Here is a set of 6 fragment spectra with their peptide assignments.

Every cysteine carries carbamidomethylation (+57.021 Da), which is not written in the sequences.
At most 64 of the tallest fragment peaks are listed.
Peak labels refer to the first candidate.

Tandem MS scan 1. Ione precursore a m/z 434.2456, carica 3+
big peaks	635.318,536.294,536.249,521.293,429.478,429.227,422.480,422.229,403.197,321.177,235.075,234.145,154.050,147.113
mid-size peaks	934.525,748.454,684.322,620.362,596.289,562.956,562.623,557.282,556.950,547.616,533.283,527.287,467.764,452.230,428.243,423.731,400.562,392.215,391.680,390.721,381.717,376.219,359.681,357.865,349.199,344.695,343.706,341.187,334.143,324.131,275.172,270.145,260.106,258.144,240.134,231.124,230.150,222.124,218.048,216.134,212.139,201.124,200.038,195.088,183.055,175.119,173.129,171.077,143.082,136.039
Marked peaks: [(147.11, "y1+"), (234.15, "y2+"), (321.18, "y3+"), (521.29, "y5+"), (620.36, "y6+"), (748.45, "y7+"), (934.53, "y9+"), (467.76, "y9++"), (536.29, "y10++"), (357.87, "y10+++"), (400.56, "y11+++"), (230.15, "b2+"), (341.19, "b6++"), (390.72, "b7++"), (216.13, "y2-H2O+"), (527.29, "y10-H2O++"), (212.14, "b2-H2O+"), (349.20, "b3-H2O+"), (536.25, "b5-NH3+"), (381.72, "b7-H2O++"), (428.24, "parent-H2O+++"), (324.13, "int(HGE)")]
Sequences that fit:
1) TKHGEKVSLSSK | 99%
PTMs: none
Formula: C55H97N17O19
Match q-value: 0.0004
Organism: Homo sapiens
Order not shown by the fragments: G4-E5, S8-L9

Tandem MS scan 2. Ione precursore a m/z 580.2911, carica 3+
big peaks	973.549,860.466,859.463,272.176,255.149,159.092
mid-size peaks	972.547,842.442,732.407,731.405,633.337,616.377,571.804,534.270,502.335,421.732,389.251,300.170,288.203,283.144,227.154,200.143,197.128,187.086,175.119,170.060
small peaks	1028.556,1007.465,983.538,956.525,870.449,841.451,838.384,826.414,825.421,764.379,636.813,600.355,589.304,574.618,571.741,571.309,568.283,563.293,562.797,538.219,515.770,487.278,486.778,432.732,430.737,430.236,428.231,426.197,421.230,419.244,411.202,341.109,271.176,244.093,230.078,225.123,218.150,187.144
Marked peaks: [(175.12, "y1+"), (419.24, "y3+"), (534.27, "y4+"), (633.34, "y5+"), (764.38, "y6+"), (1007.47, "y8+"), (568.28, "y9++"), (636.81, "y10++"), (225.12, "b2+"), (732.41, "b6+"), (197.13, "a2+"), (574.62, "parent-NH3+++")]
Sequences that fit:
1) [Gln->pyro-Glu]-QLELHKDQMVDIMR | 90%
PTMs: cyclisation to pyroglutamate on the N-terminus
Formula: C74H123N21O23S2
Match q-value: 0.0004
Organism: Homo sapiens
Order not shown by the fragments: Q1-L2, E3-L4, D7-Q8, I12-M13

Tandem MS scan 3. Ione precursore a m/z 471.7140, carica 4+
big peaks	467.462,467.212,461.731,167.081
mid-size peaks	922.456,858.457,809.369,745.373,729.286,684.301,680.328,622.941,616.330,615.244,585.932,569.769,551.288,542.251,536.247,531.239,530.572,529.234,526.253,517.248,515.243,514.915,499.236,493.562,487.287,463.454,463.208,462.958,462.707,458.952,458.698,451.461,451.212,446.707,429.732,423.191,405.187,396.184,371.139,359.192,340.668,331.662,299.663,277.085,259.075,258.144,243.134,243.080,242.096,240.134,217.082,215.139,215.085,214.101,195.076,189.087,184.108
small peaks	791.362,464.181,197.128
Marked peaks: [(423.19, "y3+"), (551.29, "y4+"), (680.33, "y5+"), (340.67, "y5++"), (809.37, "y6+"), (405.19, "y6++"), (922.46, "y7+"), (461.73, "y7++"), (526.25, "y8++"), (569.77, "y9++"), (684.30, "y11++"), (499.24, "y12+++"), (542.25, "y13+++"), (585.93, "y14+++"), (517.25, "b4+"), (258.14, "y2-H2O+"), (359.19, "y3-CH4SO+"), (487.29, "y4-CH4SO+"), (616.33, "y5-CH4SO+"), (331.66, "y5-H2O++"), (745.37, "y6-CH4SO+"), (791.36, "y6-H2O+"), (396.18, "y6-H2O++"), (858.46, "y7-CH4SO+"), (429.73, "y7-CH4SO++"), (242.10, "b2-H2O+"), (243.08, "b2-NH3+"), (371.14, "b3-H2O+"), (615.24, "b5-NH3+"), (729.29, "b6-NH3+"), (529.23, "b9-H2O++"), (467.21, "parent-H2O++++"), (467.46, "parent-NH3++++"), (189.09, "int(SE-CO)"), (215.14, "int(EL-CO)"), (217.08, "int(SE)"), (243.13, "int(EL)"), (259.08, "int(M[Oxidation]E-H2O)"), (277.09, "int(M[Oxidation]E)")]
Sequences that fit:
1) QMEKDNSELEEKM[Oxidation]EK | 99%
PTMs: oxidation on M13
Formula: C75H126N20O32S2
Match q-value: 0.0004
Organism: Homo sapiens
Order not shown by the fragments: D5-N6, M13-K15

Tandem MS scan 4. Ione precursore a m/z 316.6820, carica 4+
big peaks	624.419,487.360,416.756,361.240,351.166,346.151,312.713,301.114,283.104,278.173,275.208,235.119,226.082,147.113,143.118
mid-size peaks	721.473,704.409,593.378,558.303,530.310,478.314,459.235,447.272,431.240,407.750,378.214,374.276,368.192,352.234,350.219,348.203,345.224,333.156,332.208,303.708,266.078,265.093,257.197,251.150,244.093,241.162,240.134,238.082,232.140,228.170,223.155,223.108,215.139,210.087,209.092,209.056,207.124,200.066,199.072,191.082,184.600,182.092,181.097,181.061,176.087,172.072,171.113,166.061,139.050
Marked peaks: [(147.11, "y1+"), (275.21, "y2+"), (374.28, "y3+"), (487.36, "y4+"), (624.42, "y5+"), (312.71, "y5++"), (721.47, "y6+"), (361.24, "y6++"), (241.16, "y6+++"), (244.09, "b2+"), (301.11, "b3+"), (257.20, "y2-H2O+"), (416.76, "y7-H2O++"), (226.08, "b2-H2O+"), (283.10, "b3-H2O+"), (143.12, "int(GL-CO)"), (171.11, "int(GL)"), (172.07, "int(NG)"), (207.12, "int(PH-CO)"), (223.16, "int(HL-CO)"), (228.17, "int(VK)"), (235.12, "int(PH)"), (251.15, "int(HL)"), (348.20, "int(PHL)"), (350.22, "int(HLV)"), (447.27, "int(PHLV)"), (478.31, "int(HLVK)")]
Sequences that fit:
1) ENGLEPHLVKK | 99%
PTMs: none
Formula: C56H94N16O17
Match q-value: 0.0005
Organism: Homo sapiens
Order not shown by the fragments: E1-N2, L4-E5

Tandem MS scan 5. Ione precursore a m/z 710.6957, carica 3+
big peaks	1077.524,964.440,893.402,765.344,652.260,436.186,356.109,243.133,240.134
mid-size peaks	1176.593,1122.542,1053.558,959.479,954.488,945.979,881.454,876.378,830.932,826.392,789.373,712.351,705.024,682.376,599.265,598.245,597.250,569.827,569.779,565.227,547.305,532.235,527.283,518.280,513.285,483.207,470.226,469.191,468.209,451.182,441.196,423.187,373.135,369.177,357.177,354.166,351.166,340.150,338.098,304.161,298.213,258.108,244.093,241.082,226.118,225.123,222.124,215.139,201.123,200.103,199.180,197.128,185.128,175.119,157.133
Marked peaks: [(436.19, "y3+"), (565.23, "y4+"), (652.26, "y5+"), (765.34, "y6+"), (893.40, "y7+"), (964.44, "y8+"), (1077.52, "y9+"), (1176.59, "y10+"), (830.93, "y14++"), (881.45, "y15++"), (945.98, "y16++"), (240.13, "b2+"), (369.18, "b3+"), (470.23, "b4+"), (599.27, "b5+"), (712.35, "b6+"), (826.39, "b7+"), (954.49, "b8+"), (1053.56, "b9+"), (527.28, "b9++"), (876.38, "y7-NH3+"), (222.12, "b2-H2O+"), (351.17, "b3-H2O+"), (518.28, "b9-H2O++"), (705.02, "parent-NH3+++"), (157.13, "int(IA-CO)"), (185.13, "int(IA)"), (200.10, "int(AQ)"), (201.12, "int(LS)"), (215.14, "int(EL-CO)"), (225.12, "int(EL-H2O)"), (243.13, "int(EL)"), (357.18, "int(ELN)")]
Sequences that fit:
1) [Gln->pyro-Glu]-QKETELNKVIAQLSECEK | 99%
PTMs: cyclisation to pyroglutamate on the N-terminus
Formula: C90H152N24O33S
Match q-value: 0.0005
Organism: Homo sapiens
Order not shown by the fragments: Q1-K2, C16-K18

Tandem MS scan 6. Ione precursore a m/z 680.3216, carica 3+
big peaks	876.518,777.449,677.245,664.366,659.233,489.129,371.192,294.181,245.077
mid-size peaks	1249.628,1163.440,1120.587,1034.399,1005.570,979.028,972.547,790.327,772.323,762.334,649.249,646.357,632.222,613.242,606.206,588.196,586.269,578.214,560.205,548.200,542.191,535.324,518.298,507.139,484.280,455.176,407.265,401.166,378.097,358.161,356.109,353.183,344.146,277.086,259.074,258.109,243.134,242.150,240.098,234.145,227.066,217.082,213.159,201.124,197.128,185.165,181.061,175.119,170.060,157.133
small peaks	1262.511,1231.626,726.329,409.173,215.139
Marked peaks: [(294.18, "y2+"), (407.27, "y3+"), (535.32, "y4+"), (664.37, "y5+"), (777.45, "y6+"), (876.52, "y7+"), (1005.57, "y8+"), (1120.59, "y9+"), (1249.63, "y10+"), (277.09, "b2+"), (507.14, "b4+"), (606.21, "b5+"), (677.25, "b6+"), (790.33, "b7+"), (1034.40, "b9+"), (1163.44, "b10+"), (1262.51, "b11+"), (518.30, "y4-NH3+"), (646.36, "y5-H2O+"), (1231.63, "y10-H2O+"), (259.07, "b2-H2O+"), (489.13, "b4-H2O+"), (588.20, "b5-H2O+"), (613.24, "b6-CH4SO+"), (659.23, "b6-H2O+"), (726.33, "b7-CH4SO+"), (772.32, "b7-H2O+"), (578.21, "a5+"), (649.25, "a6+"), (762.33, "a7+"), (185.17, "int(VL-CO)"), (213.16, "int(VL)"), (215.14, "int(IE-CO)"), (217.08, "int(ED-CO)"), (227.07, "int(ED-H2O)"), (240.10, "int(EQ-H2O)"), (242.15, "int(QL)"), (243.13, "int(IE)"), (245.08, "int(ED)"), (258.11, "int(EQ)"), (344.15, "int(DEV)"), (353.18, "int(LEQ-H2O)"), (358.16, "int(IED)"), (371.19, "int(LEQ)"), (378.10, "int(M[Oxidation]DD)"), (401.17, "int(DDVA)"), (484.28, "int(LEQL)")]
Sequences that fit:
1) EM[Oxidation]DDVAIEDEVLEQLFK | 99%
PTMs: oxidation on M2
Formula: C88H139N19O34S
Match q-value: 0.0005
Organism: Homo sapiens
Order not shown by the fragments: E1-M2, F16-K17

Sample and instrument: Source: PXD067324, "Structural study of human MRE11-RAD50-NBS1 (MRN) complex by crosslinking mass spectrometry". Species of origin: Homo sapiens. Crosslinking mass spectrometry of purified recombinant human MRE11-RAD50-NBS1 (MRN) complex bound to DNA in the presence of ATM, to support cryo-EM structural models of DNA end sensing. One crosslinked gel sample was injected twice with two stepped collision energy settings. The digesting enzyme was trypsin. The data come from Orbitrap Exploris 480. Processing: isotope clusters collapsed and converted to charge 1; other peaks left as measured.